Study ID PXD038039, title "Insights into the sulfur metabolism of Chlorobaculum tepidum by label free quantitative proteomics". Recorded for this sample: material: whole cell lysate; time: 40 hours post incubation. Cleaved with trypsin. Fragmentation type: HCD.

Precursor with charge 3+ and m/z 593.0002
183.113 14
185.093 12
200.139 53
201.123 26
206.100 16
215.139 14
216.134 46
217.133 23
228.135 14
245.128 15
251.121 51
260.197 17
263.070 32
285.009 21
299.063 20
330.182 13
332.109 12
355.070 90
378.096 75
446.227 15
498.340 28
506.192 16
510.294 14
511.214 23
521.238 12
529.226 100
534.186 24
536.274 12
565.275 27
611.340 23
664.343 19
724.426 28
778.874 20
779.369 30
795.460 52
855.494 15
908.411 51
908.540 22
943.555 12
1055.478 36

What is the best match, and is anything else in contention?
NLKQEQQLALTSYIK - 99%

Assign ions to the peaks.
  200.139 a_2
  228.135 b_2
  260.197 y_2
  510.294 y_4
  611.340 y_5
  724.426 y_6
  795.460 y_7
  908.540 y_8
Apparently also in the isolation window: MFEDVFNER (2+, m/z 593.76): y_4 565.275, y_5 664.343, y_6 779.369, y_7 908.411, y_8 1055.478